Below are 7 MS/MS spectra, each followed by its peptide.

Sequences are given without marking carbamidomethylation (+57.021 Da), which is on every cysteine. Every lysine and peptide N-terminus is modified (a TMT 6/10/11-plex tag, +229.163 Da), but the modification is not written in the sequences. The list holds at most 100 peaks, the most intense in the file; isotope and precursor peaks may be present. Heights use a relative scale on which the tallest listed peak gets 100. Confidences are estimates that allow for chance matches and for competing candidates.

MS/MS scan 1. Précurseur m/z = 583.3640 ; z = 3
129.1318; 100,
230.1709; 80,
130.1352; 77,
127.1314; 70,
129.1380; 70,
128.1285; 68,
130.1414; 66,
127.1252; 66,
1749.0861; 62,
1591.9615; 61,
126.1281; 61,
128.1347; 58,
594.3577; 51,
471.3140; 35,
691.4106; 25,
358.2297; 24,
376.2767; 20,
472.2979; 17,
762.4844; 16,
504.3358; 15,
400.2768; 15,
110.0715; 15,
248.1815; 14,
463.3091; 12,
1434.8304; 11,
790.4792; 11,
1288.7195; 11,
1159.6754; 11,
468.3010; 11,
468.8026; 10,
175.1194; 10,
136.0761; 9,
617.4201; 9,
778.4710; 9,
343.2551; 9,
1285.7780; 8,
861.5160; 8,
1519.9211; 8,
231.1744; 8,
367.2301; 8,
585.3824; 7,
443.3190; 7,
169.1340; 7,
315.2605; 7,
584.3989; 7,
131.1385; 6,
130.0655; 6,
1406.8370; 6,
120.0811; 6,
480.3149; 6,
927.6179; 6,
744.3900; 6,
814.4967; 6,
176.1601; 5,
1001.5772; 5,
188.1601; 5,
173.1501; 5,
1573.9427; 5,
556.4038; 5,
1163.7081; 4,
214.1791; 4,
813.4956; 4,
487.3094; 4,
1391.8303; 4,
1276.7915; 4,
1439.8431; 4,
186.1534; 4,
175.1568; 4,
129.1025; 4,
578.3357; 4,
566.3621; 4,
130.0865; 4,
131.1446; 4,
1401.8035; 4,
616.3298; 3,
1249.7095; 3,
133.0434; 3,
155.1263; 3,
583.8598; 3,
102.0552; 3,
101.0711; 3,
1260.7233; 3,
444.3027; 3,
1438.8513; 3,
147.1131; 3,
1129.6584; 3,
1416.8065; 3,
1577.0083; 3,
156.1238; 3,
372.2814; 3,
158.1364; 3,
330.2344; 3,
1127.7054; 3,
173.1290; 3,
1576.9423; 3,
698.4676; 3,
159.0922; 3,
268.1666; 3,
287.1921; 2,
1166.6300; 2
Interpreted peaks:
376.2767,y_1 +K
463.3091,y_2 +S
578.3357,y_3 +D
468.3010,y_4^2 +K
1163.7081,y_6 +ID
1276.7915,y_7 +I
343.2551,b_1 +L
472.2979,b_2 +E
585.3824,b_3 +I
698.4676,b_4 +I
813.4956,b_5 +D
1285.7780,b_7 +KD
315.2605,a_1
444.3027,a_2
102.0552,imm E
230.1709,cleaved tag
126.1281,reporter
127.1252,reporter
127.1314,reporter
128.1285,reporter
128.1347,reporter
129.1318,reporter
129.1380,reporter
130.1352,reporter
130.1414,reporter
131.1385,reporter
131.1446,reporter
231.1744,cleaved tag M+1
468.8026,y_4^2 M+1
Sequence: LEIIDKDSK
Probability correct: 90%
Modified residues: only the fixed ones
Monoisotopic mass: 1747.0700 Da
Explained intensity: 57%
Bonds covered: 8 of 8
Source protein: Mitochondrial disaggregase (CLPB, Q9H078)
Taxon: Homo sapiens
Neutral mass: 1747.070 Da

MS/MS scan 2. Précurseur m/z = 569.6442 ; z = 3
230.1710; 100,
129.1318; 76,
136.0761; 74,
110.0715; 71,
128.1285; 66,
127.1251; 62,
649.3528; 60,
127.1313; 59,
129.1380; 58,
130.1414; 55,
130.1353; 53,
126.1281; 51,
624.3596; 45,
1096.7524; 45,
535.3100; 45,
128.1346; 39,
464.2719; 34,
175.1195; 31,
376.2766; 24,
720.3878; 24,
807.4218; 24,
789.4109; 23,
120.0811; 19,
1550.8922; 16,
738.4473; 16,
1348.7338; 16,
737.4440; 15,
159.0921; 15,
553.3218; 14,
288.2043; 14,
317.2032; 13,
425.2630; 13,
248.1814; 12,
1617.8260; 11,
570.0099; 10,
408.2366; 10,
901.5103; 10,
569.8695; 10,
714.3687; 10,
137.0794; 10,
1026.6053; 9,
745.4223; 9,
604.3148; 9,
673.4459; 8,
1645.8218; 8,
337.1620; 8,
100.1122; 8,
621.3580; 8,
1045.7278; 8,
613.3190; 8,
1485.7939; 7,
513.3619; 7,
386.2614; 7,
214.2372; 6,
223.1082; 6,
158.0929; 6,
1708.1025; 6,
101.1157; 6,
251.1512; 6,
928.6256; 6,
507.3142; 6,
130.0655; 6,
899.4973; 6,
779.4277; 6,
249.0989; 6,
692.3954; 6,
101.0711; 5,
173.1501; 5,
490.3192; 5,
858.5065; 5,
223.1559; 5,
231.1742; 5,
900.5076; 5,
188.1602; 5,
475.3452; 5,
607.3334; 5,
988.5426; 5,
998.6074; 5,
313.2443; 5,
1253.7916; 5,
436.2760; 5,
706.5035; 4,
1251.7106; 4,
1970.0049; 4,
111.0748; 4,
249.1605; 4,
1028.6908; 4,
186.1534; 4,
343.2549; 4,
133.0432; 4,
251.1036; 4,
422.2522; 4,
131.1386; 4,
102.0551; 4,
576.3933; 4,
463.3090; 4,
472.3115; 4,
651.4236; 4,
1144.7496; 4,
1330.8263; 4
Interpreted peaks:
175.1195,y_1 +R
288.2043,y_2 +L
425.2630,y_3 +H
553.3218,y_4 +Q
624.3596,y_5 +A
737.4440,y_6 +L
317.2032,b_1 +S
464.2719,b_2 +F
535.3100,b_3 +A
649.3528,b_4 +N
720.3878,b_5 +A
807.4218,b_6 +S
158.0929,y_1-17
408.2366,y_3-17
607.3334,y_5-17
789.4109,b_6-18
436.2760,a_2
507.3142,a_3
621.3580,a_4
692.3954,a_5
779.4277,a_6
223.1082,int SY-28
223.1559,int HL-28
251.1036,int SY
251.1512,int HL
337.1620,int AQH
101.0711,imm Q
110.0715,imm H
120.0811,imm F
136.0761,imm Y
230.1710,cleaved tag
126.1281,reporter
127.1251,reporter
127.1313,reporter
128.1285,reporter
128.1346,reporter
129.1318,reporter
129.1380,reporter
130.1353,reporter
130.1414,reporter
131.1386,reporter
111.0748,imm H M+1
137.0794,imm Y M+1
231.1742,cleaved tag M+1
Sequence: SFANASYLAQHLR
Probability correct: 99%
Modified residues: only the fixed ones
Monoisotopic mass: 1705.9103 Da
Explained intensity: 74%
Bonds covered: 12 of 12
Source protein: Zinc finger protein 362 (ZNF362, Q5T0B9)
Taxon: Homo sapiens
Neutral mass: 1705.911 Da

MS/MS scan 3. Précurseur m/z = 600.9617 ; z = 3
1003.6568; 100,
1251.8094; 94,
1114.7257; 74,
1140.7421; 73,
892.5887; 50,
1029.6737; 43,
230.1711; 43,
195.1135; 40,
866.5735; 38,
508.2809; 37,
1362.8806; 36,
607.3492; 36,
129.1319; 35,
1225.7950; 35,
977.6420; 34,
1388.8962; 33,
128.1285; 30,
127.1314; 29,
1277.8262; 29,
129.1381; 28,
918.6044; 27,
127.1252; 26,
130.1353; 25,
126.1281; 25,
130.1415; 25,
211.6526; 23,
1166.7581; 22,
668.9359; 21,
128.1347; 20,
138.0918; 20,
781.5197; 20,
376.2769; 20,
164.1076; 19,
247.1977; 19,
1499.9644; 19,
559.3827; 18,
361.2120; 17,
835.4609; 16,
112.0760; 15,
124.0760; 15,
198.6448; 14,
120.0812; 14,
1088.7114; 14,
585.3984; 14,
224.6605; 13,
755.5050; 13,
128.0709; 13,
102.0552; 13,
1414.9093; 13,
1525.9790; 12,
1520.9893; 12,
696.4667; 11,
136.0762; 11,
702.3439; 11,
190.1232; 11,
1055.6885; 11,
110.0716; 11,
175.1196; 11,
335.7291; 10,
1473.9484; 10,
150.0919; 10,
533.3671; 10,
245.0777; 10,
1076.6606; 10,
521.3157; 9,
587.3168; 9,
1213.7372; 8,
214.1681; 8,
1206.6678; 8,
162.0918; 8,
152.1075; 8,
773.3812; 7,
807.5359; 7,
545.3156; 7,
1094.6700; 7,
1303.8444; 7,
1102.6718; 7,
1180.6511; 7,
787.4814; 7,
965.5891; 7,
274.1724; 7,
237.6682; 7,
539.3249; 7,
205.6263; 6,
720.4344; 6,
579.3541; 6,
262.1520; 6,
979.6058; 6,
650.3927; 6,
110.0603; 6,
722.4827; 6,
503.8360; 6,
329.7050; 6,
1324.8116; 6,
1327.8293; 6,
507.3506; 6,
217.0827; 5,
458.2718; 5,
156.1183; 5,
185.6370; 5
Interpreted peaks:
175.1196,y_1 +R
262.1520,y_2 +S
361.2120,b_1 +M
508.2809,b_2 +F
607.3492,b_3 +V
720.4344,b_4 +L
835.4609,b_5 +D
458.2718,y_4-64
587.3168,y_5-64
702.3439,y_6-64
773.3812,y_7-64
579.3541,a_3
102.0552,imm E
120.0812,imm F
230.1711,cleaved tag
126.1281,reporter
127.1252,reporter
127.1314,reporter
128.1285,reporter
128.1347,reporter
129.1319,reporter
129.1381,reporter
130.1353,reporter
130.1415,reporter
Sequence: MFVLDEADEM[Oxidation]LSR
Probability correct: 90%
Modified residues: oxidation on M10
Monoisotopic mass: 1799.8637 Da
Explained intensity: 26%
Bonds covered: 7 of 12
Neutral mass: 1799.863 Da

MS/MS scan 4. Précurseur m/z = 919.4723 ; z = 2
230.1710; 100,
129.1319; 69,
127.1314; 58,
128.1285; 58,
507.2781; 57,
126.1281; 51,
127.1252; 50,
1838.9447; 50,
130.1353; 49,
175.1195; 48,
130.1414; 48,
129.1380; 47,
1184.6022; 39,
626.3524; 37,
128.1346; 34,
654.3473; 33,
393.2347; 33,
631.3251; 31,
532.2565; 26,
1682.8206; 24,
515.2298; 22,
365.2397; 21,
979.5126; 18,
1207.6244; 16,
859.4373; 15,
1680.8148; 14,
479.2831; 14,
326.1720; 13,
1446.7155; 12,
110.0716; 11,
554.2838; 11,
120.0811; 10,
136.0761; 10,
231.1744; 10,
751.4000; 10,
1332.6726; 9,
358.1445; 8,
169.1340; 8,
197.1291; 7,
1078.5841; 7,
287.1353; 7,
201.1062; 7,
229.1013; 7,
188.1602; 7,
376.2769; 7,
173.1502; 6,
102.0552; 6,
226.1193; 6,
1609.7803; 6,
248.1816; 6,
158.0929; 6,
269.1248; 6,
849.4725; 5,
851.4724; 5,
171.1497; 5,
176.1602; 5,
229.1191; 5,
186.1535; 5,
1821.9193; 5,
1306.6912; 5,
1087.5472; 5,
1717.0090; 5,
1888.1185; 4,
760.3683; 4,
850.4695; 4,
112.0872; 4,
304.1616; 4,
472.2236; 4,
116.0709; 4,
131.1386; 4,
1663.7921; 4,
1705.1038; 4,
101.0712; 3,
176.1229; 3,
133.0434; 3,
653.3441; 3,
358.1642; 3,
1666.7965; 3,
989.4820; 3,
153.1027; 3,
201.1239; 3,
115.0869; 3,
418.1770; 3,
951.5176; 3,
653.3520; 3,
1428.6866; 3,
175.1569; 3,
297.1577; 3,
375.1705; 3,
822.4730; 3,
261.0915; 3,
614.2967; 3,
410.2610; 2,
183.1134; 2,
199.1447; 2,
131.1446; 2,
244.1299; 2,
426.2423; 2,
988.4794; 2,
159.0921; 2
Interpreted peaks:
175.1195,y_1 +R
304.1616,y_2 +E
532.2565,y_4 +PM
631.3251,y_5 +V
760.3683,y_6 +E
859.4373,y_7 +V
988.4794,y_8 +E
1087.5472,y_9 +V
1184.6022,y_10 +P
393.2347,b_1 +Y
507.2781,b_2 +N
654.3473,b_3 +F
751.4000,b_4 +P
979.5126,b_6 +VE
1078.5841,b_7 +V
1207.6244,b_8 +E
1306.6912,b_9 +V
158.0929,y_1-17
287.1353,y_2-17
418.1770,y_3-17
515.2298,y_4-17
614.2967,y_5-17
1428.6866,y_12-17
365.2397,a_1
479.2831,a_2
626.3524,a_3
951.5176,a_6
169.1340,int PV-28
197.1291,int PV
201.1062,int PM-28
201.1239,int VE-28
229.1013,int PM
229.1191,int VE
261.0915,int ME
326.1720,int PVE
358.1445,int PME
358.1642,int EVE
554.2838,int PVEVE
653.3520,int PVEVEV
102.0552,imm E
112.0872,imm R-17
120.0811,imm F
136.0761,imm Y
230.1710,cleaved tag
126.1281,reporter
127.1252,reporter
127.1314,reporter
128.1285,reporter
128.1346,reporter
129.1319,reporter
129.1380,reporter
130.1353,reporter
130.1414,reporter
131.1386,reporter
131.1446,reporter
176.1229,y_1 M+1
231.1744,cleaved tag M+1
Sequence: YNFPVEVEVPMER
Probability correct: 99%
Modified residues: only the fixed ones
Monoisotopic mass: 1836.9283 Da
Explained intensity: 81%
Bonds covered: 11 of 12
Source protein: DNA-dependent protein kinase catalytic subunit (PRKDC, P78527)
Taxon: Homo sapiens
Neutral mass: 1836.930 Da

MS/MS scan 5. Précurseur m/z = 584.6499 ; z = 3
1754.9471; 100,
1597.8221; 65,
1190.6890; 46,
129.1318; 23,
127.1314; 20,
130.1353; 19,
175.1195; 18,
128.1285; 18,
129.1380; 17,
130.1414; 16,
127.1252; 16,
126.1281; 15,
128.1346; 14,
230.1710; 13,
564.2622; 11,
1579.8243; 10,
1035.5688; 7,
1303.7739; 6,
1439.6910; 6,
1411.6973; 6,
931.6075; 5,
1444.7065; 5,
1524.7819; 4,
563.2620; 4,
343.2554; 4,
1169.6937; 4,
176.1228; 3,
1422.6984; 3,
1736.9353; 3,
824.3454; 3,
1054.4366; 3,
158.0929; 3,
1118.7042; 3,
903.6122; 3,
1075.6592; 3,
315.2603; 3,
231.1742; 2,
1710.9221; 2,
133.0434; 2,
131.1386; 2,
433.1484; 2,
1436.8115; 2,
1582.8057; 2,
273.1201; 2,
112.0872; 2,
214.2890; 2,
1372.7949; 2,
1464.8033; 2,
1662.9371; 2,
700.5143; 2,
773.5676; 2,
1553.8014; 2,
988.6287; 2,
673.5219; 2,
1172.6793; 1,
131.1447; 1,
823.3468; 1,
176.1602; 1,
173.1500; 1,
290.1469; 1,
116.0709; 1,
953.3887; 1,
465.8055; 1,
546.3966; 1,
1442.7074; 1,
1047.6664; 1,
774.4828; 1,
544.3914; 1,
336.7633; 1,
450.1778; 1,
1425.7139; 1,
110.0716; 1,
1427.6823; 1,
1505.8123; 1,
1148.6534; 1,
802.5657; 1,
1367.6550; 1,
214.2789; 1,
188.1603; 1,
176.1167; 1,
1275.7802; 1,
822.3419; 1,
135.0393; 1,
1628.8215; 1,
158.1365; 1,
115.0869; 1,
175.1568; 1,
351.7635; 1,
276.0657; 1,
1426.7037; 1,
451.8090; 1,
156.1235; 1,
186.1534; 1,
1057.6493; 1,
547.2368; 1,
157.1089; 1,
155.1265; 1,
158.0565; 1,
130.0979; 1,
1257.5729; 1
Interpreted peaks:
175.1195,y_1 +R
290.1469,y_2 +D
450.1778,y_3 +C
563.2620,y_4 +L
822.3419,y_7 +GSD
343.2554,b_1 +L
700.5143,b_2 +K
465.8055,b_4^2 +TE
157.1089,y_1-18
158.0929,y_1-17
273.1201,y_2-17
433.1484,y_3-17
315.2603,a_1
773.5676,a_3
112.0872,imm R-17
133.0434,imm C(cam)
230.1710,cleaved tag
126.1281,reporter
127.1252,reporter
127.1314,reporter
128.1285,reporter
128.1346,reporter
129.1318,reporter
129.1380,reporter
130.1353,reporter
130.1414,reporter
131.1386,reporter
131.1447,reporter
176.1228,y_1 M+1
231.1742,cleaved tag M+1
Sequence: LKTEGSDLCDR
Probability correct: 90%
Modified residues: only the fixed ones
Monoisotopic mass: 1750.9289 Da
Explained intensity: 40%
Bonds covered: 7 of 10
Source protein: Dolichyl-diphosphooligosaccharide--protein glycosyltransferase subunit 1 (RPN1, P04843)
Taxon: Homo sapiens
Neutral mass: 1750.928 Da

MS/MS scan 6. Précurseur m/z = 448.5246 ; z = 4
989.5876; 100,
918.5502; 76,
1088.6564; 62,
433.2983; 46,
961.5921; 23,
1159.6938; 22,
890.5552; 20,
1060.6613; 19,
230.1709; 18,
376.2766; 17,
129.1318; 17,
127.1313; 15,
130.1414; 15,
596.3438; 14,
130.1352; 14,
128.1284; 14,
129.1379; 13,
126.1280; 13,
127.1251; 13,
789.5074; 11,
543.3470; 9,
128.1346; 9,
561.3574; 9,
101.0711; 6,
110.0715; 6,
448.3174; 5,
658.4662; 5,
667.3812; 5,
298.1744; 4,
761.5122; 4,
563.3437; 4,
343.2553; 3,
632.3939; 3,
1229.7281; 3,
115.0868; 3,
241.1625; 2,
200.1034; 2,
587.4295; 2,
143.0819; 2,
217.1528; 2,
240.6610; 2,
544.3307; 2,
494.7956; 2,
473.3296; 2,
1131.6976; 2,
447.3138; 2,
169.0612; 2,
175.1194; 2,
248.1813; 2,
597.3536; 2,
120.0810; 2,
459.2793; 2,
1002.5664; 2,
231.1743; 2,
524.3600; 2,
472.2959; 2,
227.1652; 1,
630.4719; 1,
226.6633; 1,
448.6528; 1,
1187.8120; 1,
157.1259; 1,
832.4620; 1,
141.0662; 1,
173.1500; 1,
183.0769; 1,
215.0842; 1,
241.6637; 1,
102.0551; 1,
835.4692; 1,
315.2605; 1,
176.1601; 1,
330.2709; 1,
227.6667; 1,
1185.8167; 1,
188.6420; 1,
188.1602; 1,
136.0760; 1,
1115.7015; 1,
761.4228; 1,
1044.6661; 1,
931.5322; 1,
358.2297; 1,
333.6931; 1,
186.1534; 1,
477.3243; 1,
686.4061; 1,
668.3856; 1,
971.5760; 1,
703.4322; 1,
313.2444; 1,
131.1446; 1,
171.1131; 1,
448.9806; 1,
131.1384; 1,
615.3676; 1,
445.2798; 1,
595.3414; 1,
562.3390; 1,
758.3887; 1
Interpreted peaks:
376.2766,y_1 +K
188.6420,y_1^2
433.2983,y_2 +G
217.1528,y_2^2
561.3574,y_3 +Q
632.3939,y_4 +A
703.4322,y_5 +A
587.4295,b_1 +K
658.4662,b_2 +A
789.5074,b_3 +M
918.5502,b_4 +E
989.5876,b_5 +A
1088.6564,b_6 +V
1159.6938,b_7 +A
543.3470,y_3-18
544.3307,y_3-17
615.3676,y_4-17
686.4061,y_5-17
971.5760,b_5-18
630.4719,a_2
761.5122,a_3
890.5552,a_4
961.5921,a_5
1060.6613,a_6
1131.6976,a_7
115.0868,int AA-28
143.0819,int AA
171.1131,int AV
200.1034,int AQ
101.0711,imm Q
102.0551,imm E
230.1709,cleaved tag
126.1280,reporter
127.1251,reporter
127.1313,reporter
128.1284,reporter
128.1346,reporter
129.1318,reporter
129.1379,reporter
130.1352,reporter
130.1414,reporter
131.1384,reporter
131.1446,reporter
231.1743,cleaved tag M+1
Sequence: KAMEAVAAQGK
Probability correct: 99%
Modified residues: only the fixed ones
Monoisotopic mass: 1790.0693 Da
Explained intensity: 85%
Bonds covered: 10 of 10
Neutral mass: 1790.069 Da

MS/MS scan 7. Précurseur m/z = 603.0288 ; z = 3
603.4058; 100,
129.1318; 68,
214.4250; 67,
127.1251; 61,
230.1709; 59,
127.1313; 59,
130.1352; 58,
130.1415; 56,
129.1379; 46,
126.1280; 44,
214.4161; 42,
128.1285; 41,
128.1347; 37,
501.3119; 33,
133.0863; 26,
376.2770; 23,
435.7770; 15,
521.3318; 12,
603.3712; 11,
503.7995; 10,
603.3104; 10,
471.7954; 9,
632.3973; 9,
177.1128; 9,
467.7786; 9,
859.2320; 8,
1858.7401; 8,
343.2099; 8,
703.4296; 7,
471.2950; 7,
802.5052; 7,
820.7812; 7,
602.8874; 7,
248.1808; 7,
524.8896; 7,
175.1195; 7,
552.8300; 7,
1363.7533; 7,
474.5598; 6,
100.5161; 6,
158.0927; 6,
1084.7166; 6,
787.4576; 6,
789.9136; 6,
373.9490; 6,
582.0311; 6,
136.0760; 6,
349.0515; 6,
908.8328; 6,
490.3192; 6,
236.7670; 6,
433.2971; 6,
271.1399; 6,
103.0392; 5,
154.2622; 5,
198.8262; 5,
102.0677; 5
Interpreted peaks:
376.2770,y_1 +K
433.2971,y_2 +G
632.3973,y_4 +AQ
703.4296,y_5 +A
802.5052,y_6 +V
467.7786,b_4^2
552.8300,b_6^2 +AV
230.1709,cleaved tag
126.1280,reporter
127.1251,reporter
127.1313,reporter
128.1285,reporter
128.1347,reporter
129.1318,reporter
129.1379,reporter
130.1352,reporter
130.1415,reporter
Sequence: KAM[Oxidation]EAVAAQGK
Probability correct: 90%
Modified residues: oxidation on M3
Monoisotopic mass: 1806.0642 Da
Explained intensity: 53%
Bonds covered: 6 of 10
Neutral mass: 1806.065 Da

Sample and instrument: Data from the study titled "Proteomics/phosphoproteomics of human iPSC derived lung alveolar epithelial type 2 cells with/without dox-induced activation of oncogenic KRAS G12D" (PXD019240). Origin (species): Homo sapiens. Peptides were produced with trypsin as the protease. Spectra were acquired on Q Exactive HF-X. Fragments with a clear isotope pattern were recalculated as singly charged ions.